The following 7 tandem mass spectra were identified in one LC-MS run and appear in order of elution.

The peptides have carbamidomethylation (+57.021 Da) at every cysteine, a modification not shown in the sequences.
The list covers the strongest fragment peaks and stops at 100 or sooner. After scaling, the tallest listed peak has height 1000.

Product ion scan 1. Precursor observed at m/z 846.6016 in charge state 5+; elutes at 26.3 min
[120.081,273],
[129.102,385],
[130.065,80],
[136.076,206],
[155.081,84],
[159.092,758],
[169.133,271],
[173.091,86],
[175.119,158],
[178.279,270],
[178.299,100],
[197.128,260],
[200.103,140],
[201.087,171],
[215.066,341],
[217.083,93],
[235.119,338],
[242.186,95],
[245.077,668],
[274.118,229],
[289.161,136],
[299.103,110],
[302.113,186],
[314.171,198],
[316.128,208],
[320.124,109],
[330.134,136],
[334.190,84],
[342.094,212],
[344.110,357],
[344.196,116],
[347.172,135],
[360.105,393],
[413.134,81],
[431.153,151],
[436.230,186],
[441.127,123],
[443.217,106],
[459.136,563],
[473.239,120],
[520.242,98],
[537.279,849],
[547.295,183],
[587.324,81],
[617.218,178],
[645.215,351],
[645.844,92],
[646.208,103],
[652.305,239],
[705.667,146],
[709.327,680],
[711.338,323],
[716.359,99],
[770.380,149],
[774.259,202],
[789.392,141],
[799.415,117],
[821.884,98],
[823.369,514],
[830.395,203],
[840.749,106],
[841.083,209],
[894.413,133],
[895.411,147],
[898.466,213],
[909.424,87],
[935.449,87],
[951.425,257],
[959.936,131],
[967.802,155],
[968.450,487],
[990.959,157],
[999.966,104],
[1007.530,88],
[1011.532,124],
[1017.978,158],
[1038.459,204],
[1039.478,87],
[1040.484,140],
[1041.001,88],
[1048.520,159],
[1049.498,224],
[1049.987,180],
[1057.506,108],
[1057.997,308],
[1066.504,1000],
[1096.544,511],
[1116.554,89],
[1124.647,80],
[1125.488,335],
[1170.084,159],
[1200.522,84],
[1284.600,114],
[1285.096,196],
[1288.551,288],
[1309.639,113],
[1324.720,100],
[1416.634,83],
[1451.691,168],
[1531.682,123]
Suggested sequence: [+42.0106]-GDEDWEAEILKPHVSSYVPVFEKDKYSSGANGDTFNR - near certain, 99%
Observed mass: 4227.972 Da
Matched peaks: y19++ (1066.50) | y4+ (537.28) | W immonium (159.09) | y6+ (709.33) | internal DE (245.08) | b4+ (459.14) | y7+ (823.37) | y17++ (968.45) | internal DED (360.11) | b3+ (344.11) | b5+ (645.22) | b2+ (215.07) | internal PH (235.12) | y11+ (1125.49) | y19+++ (711.34) | y19-NH3++ (1058.00) | y12+ (1288.55) | F immonium (120.08) | internal VP-CO (169.13) | internal VP (197.13) | y9+ (951.43) | y5+ (652.31) | internal DW-CO (274.12) | b18++ (1049.50) | internal DED-H2O (342.09) | internal WE (316.13) | Y immonium (136.08) | y10+ (1038.46) | y15++ (830.40) | b6+ (774.26) | internal AEI (314.17) | y23++ 13C (1285.10) | y3+ (436.23) | internal DW (302.11) | a5+ (617.22) | internal EA (201.09) | y1+ (175.12) | y18++ (1017.98) | b17-H2O++ (990.96) | y26+++ (967.80) | internal EDW (431.15) | y8+ 13C (895.41) | b18-H2O++ (1040.48) | y2+ (289.16) | y8+ (894.41) | y17-NH3++ (959.94) | y14+ (1531.68) | b4-H2O+ (441.13) | internal PVFE (473.24) | internal PVF (344.20) | y23++ (1284.60) | y19-H2O++ (1057.51) | internal EAEI (443.22) | b17++ (999.97) | internal PVFEKD (716.36) | internal FEKD (520.24) | y15-NH3++ (821.88) | internal LK (242.19) | internal DT (217.08) | b16-H2O++ (909.42) | y25+++ (935.45) | internal EA-CO (173.09) | internal PHV (334.19) | y13+ (1416.63)

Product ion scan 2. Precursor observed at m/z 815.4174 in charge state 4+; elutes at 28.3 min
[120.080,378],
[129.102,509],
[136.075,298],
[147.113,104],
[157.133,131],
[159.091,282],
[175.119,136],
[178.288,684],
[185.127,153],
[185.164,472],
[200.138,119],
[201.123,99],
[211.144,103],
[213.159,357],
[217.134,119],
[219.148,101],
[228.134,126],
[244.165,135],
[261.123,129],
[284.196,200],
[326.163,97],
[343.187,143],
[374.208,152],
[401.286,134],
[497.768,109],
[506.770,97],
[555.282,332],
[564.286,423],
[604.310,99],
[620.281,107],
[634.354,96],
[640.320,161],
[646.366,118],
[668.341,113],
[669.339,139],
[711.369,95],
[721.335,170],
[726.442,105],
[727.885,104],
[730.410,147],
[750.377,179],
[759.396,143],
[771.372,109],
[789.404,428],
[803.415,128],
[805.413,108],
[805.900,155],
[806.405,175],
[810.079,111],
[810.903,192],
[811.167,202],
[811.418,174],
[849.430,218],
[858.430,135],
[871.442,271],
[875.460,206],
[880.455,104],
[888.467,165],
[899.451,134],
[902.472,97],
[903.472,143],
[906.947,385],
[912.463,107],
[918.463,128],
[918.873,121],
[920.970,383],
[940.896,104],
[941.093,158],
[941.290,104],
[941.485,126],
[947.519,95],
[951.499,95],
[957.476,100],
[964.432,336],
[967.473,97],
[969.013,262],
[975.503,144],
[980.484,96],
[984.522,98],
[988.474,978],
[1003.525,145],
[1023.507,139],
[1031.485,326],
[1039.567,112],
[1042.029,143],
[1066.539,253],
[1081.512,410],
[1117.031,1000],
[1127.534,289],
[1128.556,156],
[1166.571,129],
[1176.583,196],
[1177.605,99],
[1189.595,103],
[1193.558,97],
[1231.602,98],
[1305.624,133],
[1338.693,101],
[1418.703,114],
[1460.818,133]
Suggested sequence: WRPAEMKLDPFQELVLESNSVDELREK - near certain, 99%
Observed mass: 3257.640 Da
Matched peaks: y1-H2O+ (129.10) | y6+ (789.40) | b9++ (564.29) | b15++ (920.97) | F immonium (120.08) | b9-H2O++ (555.28) | W immonium (159.09) | b14++ (871.44) | b16-NH3++ (969.01) | y18++ (1066.54) | precursor-NH3++++ (811.17) | y10+ (1176.58) | precursor-H2O++++ (810.90) | b12++ (750.38) | b13-H2O++ 13C (806.41) | precursor-NH3++++ 13C (811.42) | y7+ (888.47) | b5+ (640.32) | b13-H2O++ (805.90) | y8+ (975.50) | b17++ (1042.03) | y13++ (759.40) | b2+ (343.19) | b7+ (899.45) | y11+ (1305.62) | y12+ (1418.70) | b8-H2O++ (497.77) | b6+ (771.37) | b15-NH3++ (912.46) | y15++ (880.46) | y1+ (147.11) | b10-NH3++ (604.31) | b8++ (506.77) | b2-NH3+ (326.16) | y18+++ (711.37)

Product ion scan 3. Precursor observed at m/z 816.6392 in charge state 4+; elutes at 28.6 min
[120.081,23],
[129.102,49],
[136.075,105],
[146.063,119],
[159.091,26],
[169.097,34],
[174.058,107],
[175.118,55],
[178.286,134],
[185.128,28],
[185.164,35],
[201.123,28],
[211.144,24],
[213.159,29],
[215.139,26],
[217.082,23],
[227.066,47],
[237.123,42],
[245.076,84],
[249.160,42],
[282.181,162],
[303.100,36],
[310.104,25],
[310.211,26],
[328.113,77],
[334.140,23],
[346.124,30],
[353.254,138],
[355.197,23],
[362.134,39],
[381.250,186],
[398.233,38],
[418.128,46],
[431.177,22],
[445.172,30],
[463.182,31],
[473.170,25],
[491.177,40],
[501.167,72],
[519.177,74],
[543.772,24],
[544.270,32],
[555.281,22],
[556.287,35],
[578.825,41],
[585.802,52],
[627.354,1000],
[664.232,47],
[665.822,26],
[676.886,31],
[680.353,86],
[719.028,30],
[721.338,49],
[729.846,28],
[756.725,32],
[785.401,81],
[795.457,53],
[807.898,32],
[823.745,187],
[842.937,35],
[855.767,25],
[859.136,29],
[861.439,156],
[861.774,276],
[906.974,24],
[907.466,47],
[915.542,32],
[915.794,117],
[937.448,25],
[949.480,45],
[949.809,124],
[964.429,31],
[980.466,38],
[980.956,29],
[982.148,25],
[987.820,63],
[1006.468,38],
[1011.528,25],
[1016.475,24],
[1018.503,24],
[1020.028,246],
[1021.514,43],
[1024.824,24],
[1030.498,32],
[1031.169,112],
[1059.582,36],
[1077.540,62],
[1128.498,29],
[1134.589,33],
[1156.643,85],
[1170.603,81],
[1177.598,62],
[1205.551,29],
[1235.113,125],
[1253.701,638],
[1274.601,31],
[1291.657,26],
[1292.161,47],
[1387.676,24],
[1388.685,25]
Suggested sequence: [+42.0106]-MEDTYIDSLDPEKLLQCPYDKNHQIR - near certain, 99%
Observed mass: 3262.528 Da
Matched peaks: y21+++ 13C (861.77) | y16++ (1020.03) | y20+++ (823.75) | y21+++ (861.44) | y20++ (1235.11) | y23+++ 13C (949.81) | a1+ (146.06) | y22+++ (915.79) | b1+ (174.06) | Y immonium (136.08) | y16+++ (680.35) | y9+ (1170.60) | y19+++ (785.40) | internal EDT-H2O (328.11) | b4+ (519.18) | b4-H2O+ (501.17) | y24+++ (987.82) | y17++ (1077.54) | y19++ (1177.60) | y1+ (175.12) | y6+ (795.46) | y9++ (585.80) | y11-NH3++ (721.34) | y21++ 13C (1292.16) | b5-H2O+ (664.23) | b3+ (418.13) | y23+++ (949.48) | a4+ (491.18) | y6++ (398.23) | b2+ (303.10) | y13++ (842.94) | internal EDT (346.12) | y11++ (729.85) | y21++ (1291.66) | y10++ (665.82) | y14++ (906.97) | internal PEK (355.20) | internal DSLD (431.18)
Apparently also in the isolation window: APLVPPGSPVVNALFR, 2+, precursor 817.48. Ions: b2+ (169.10) | b3+ (282.18) | b4+ (381.25) | y8+ (915.54) | y11+ (1156.64) | y12+ (1253.70)

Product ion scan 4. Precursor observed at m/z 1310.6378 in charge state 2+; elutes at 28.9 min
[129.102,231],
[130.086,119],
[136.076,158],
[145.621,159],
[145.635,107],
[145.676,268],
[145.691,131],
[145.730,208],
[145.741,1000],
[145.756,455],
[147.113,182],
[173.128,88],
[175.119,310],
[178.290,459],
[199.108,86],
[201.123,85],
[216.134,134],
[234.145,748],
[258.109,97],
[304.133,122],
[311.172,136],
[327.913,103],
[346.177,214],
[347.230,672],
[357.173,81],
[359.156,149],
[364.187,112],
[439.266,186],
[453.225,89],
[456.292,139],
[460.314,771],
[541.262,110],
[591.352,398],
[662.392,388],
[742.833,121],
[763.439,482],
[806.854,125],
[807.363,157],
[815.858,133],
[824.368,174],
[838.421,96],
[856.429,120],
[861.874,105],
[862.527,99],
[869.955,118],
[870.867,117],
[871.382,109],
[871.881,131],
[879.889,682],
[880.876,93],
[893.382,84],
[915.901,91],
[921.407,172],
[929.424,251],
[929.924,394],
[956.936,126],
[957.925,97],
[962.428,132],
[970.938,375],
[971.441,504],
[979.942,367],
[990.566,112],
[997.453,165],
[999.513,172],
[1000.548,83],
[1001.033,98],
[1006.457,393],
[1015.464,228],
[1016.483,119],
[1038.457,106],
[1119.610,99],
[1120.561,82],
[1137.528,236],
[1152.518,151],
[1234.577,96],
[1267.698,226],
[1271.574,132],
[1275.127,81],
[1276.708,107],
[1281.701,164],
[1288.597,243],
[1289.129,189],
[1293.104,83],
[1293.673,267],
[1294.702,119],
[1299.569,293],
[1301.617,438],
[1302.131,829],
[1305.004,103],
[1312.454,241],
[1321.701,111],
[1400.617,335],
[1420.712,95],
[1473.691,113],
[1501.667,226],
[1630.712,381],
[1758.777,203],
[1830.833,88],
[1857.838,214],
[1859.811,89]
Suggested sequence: VTYMEEERNFTTEQVTAMLLSK - near certain, 99%
Observed mass: 2619.261 Da
Matched peaks: precursor-NH3++ (1302.13) | y4+ (460.31) | y2+ (234.15) | b14++ (879.89) | y3+ (347.23) | b16-NH3++ (971.44) | y7+ (763.44) | y5+ (591.35) | b15++ 13C (929.92) | b17-H2O++ (1006.46) | y6+ (662.39) | b13+ (1630.71) | b16-H2O++ (970.94) | b16++ (979.94) | b11+ (1400.62) | b10+ (1299.57) | b15++ (929.42) | b19++ (1137.53) | y1-H2O+ (129.10) | b17++ (1015.46) | b12+ (1501.67) | b15+ (1857.84) | b3-H2O+ (346.18) | b14+ (1758.78) | y1+ (147.11) | Y immonium (136.08) | b13-H2O++ 13C (807.36) | internal TEQ (359.16) | y2-H2O+ (216.13) | b13++ (815.86) | a10+ (1271.57) | b14-NH3++ 13C (871.88) | b13-H2O++ (806.85) | internal TAM (304.13) | y1-NH3+ (130.09) | y15++ (869.96) | y9+ (990.57) | b3+ (364.19) | y12+ (1321.70) | b14-NH3++ (871.38) | b8+ (1038.46) | y10+ (1119.61) | internal EQ (258.11) | a2+ (173.13) | b2+ (201.12)

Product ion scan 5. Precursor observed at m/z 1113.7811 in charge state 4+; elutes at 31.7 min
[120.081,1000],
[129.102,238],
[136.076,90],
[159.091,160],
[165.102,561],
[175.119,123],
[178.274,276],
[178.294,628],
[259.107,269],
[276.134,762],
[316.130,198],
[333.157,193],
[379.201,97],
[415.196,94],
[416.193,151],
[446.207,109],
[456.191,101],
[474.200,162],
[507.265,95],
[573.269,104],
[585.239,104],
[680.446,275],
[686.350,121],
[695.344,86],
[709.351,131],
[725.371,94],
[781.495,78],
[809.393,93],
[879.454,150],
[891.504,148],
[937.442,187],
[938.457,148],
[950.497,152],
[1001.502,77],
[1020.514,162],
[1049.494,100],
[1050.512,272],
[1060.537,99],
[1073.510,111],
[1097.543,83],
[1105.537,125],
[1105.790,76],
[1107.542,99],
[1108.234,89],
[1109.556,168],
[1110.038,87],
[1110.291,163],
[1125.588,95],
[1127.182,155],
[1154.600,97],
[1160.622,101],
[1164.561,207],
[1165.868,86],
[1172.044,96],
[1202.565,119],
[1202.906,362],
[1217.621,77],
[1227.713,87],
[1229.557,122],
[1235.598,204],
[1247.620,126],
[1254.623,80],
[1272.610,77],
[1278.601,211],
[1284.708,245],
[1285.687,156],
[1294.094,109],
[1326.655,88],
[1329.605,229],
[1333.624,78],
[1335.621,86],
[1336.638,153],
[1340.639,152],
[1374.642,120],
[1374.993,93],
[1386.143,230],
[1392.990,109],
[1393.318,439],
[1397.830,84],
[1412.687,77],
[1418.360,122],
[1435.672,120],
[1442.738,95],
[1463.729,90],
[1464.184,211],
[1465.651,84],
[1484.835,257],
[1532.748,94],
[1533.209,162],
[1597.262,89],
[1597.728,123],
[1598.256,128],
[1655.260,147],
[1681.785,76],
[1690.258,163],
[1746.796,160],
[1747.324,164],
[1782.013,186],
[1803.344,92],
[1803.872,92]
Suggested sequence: FQGTWEVILADEHGVIAEDMISRFPCNGNSQAGLTTQTMK - very likely, 90%
Observed mass: 4451.095 Da
Matched peaks: F immonium (120.08) | b2+ (276.13) | y38+++ 13C (1393.32) | b2-NH3+ (259.11) | y1-H2O+ (129.10) | y32+++ (1164.56) | b3-NH3+ (316.13) | b3+ (333.16) | internal GTWE (474.20) | W immonium (159.09) | y13+ (1336.64) | y9+ (950.50) | b4-H2O+ (416.19) | y8+ (879.45) | y6+ (709.35) | y39+++ (1435.67) | y38+++ (1392.99) | y19++ (1049.49) | y10-H2O+ (1060.54) | y3+ (379.20) | y4+ (507.27) | internal WEV (415.20) | y20-NH3++ (1097.54) | b25-H2O++ (1412.69)
Apparently also in the isolation window: MSVQPTVSLGGFEITPPVVLR, 2+, precursor 1114.11. Ions: y1+ (175.12) | b4+ (446.21) | y6+ (680.45) | y7+ (781.50) | y11+ (1227.71) | y17+ (1782.01)

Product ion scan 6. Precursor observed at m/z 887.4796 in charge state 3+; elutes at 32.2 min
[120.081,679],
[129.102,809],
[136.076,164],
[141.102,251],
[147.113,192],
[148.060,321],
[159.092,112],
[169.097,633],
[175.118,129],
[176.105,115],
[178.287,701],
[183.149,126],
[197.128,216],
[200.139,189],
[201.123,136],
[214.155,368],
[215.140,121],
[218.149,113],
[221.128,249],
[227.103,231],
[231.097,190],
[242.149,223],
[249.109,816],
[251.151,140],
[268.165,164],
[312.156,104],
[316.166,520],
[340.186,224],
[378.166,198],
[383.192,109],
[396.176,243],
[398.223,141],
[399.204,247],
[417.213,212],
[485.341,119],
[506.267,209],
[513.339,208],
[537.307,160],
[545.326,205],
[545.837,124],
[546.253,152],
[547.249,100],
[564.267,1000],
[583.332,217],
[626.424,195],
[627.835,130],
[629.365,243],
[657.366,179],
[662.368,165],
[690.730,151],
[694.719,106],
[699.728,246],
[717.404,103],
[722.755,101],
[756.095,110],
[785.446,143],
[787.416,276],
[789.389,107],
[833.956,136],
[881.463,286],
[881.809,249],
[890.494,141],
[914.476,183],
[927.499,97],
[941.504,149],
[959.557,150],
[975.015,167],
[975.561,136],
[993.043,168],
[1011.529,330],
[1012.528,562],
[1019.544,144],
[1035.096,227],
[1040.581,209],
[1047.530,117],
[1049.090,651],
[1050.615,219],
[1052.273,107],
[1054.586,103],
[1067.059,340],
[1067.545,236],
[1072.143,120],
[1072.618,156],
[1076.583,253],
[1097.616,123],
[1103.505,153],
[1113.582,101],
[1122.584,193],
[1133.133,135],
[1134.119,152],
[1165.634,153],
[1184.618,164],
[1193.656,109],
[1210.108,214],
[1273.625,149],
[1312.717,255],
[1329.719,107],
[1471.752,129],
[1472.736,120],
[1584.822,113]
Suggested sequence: KATLVLSSLHDFKPELFGLPAFTE - near certain, 99%
Observed mass: 2659.417 Da
Matched peaks: y5+ (564.27) | y2+ (249.11) | F immonium (120.08) | b19++ (1049.09) | internal PAF (316.17) | y1+ (148.06) | b12+ (1312.72) | precursor-NH3+++ (881.81) | y3+ (396.18) | internal PEL (340.19) | b11++ (583.33) | internal PAFT (417.21) | b19-NH3++ (1040.58) | b5+ (513.34) | y3-H2O+ (378.17) | b6+ (626.42) | y2-H2O+ (231.10) | b2+ (200.14) | internal GLP (268.17) | y5-H2O+ (546.25) | b16++ (890.49) | b15++ (833.96) | b21++ (1133.13) | b20++ (1097.62) | a5+ (485.34)

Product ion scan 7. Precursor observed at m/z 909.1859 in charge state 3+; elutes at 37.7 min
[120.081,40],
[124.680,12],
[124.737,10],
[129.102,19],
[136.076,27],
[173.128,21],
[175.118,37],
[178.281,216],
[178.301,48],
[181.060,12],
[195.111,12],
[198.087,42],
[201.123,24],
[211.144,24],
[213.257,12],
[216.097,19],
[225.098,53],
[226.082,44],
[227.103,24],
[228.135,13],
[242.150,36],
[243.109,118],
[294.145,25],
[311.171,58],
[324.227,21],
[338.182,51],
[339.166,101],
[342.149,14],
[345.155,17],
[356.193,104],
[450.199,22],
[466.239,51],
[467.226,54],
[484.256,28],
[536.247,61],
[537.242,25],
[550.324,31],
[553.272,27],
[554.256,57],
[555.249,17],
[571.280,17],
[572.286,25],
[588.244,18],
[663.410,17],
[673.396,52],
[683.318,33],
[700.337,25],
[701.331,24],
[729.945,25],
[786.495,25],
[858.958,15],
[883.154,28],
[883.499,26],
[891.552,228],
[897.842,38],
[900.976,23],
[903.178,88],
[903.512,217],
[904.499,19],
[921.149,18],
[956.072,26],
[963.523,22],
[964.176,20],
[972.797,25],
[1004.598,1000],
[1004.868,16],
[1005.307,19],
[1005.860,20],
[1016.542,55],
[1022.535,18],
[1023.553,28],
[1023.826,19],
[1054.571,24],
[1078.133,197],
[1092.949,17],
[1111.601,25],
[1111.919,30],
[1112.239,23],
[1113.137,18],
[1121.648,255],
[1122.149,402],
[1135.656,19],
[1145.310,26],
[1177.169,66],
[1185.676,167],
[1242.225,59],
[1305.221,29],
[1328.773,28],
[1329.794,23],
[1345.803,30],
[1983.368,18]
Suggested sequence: QNLQSFPEPLIIPVLYLTNLTRR - near certain, 99%
Observed mass: 2724.536 Da
Matched peaks: y17++ (1004.60) | y19++ 13C (1122.15) | y19++ (1121.65) | y15++ (891.55) | precursor-NH3+++ (903.51) | y18++ (1078.13) | y20++ (1185.68) | b2+ (243.11) | b3+ (356.19) | b3-NH3+ (339.17) | precursor-H2O+++ (903.18) | y20-NH3++ (1177.17) | y21++ (1242.23) | b5-NH3+ (554.26) | b4-NH3+ (467.23) | b2-H2O+ (225.10) | y11++ (673.40) | b4-H2O+ (466.24) | b3-H2O+ (338.18) | b2-NH3+ (226.08) | internal QS-H2O (198.09) | F immonium (120.08) | y1+ (175.12) | internal LQ (242.15) | internal PEPLI (550.32) | y11+ (1345.80) | b4+ (484.26) | y11-NH3+ (1328.77) | b5-H2O+ (553.27) | Y immonium (136.08) | y16++ (956.07) | y13++ (786.50) | b6-H2O+ (700.34) | y12++ (729.95) | b6-NH3+ (701.33) | internal PL (211.14) | internal PE (227.10) | internal PLI (324.23) | internal QS (216.10) | y19-NH3++ (1113.14) | b5+ (571.28) | internal PEPLII (663.41) | internal NL (228.14)

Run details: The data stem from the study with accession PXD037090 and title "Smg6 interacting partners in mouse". Sampled organism(s): Mus musculus. The study asks how the NMD endonuclease SMG6 acts in male germ cells and whether it links to the chromatoid body and the piRNA pathway. Testis lysates from adult mice were immunoprecipitated with anti-SMG6, anti-SMG7 or rabbit IgG control, and the bound proteins were identified by mass spectrometry. Adult mouse testis lysate in nondenaturing buffer; IP with anti-SMG6, anti-SMG7 or rabbit IgG on Dynabeads Protein G; washed; nanoLC (C18, 30 min gradient) Orbitrap MS with HCD data-dependent acquisition. Conditions of this sample: material: chromatoid body from testis; genotype: control (Smg6 floxed, Ngn3-Cre negative); extract: DDX4 immunoprecipitation (chromatoid body isolation). Protease: trypsin. Note that the data were acquired on LTQ Orbitrap Elite with HCD fragmentation.